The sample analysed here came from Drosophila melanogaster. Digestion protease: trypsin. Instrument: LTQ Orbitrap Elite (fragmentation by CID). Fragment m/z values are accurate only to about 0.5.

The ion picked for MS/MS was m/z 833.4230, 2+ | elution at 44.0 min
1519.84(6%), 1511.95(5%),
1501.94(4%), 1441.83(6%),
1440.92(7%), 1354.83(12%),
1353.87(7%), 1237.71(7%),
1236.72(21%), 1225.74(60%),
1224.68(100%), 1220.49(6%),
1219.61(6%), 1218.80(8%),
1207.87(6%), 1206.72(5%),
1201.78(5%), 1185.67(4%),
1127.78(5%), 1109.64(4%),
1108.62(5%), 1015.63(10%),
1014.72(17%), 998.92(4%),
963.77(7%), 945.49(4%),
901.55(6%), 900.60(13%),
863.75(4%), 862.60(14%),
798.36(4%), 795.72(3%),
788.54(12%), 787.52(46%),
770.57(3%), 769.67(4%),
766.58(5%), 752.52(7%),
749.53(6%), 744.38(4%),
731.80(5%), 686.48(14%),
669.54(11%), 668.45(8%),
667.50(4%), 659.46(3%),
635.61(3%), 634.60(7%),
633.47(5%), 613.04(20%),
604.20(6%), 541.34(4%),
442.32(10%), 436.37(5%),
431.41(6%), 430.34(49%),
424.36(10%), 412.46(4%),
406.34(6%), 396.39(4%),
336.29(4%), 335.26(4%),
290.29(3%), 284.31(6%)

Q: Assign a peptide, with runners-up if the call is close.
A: GPASEPLNLTQQPADK (99%)

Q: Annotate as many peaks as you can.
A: y(4) (430.34), y(6) (686.48), y(7) (787.52), y(8) (900.60), y(9) (1014.72), y(10) (1127.78), y(11) (1224.68), y(11)++ (613.04), y(12) (1353.87), y(13) (1440.92), y(14) (1511.95), b(5) (442.32), b(8) (766.58), b(11) (1108.62), b(12) (1236.72), b(15) (1519.84), y(5)-NH3 (541.34), y(6)-NH3 (669.54), y(11)-H2O (1206.72), b(5)-H2O (424.36), b(8)-NH3 (749.53), b(9)-NH3 (862.60), b(12)-H2O (1218.80), b(15)-H2O (1501.94), y(4) isotope (431.41), y(7) isotope (788.54), b(9)-NH3 isotope (863.75), y(8) isotope (901.55), y(9) isotope (1015.63), b(12)-H2O isotope (1219.61), y(11) isotope (1225.74), b(12) isotope (1237.71), y(13) isotope (1441.83)

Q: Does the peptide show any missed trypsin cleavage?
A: None present.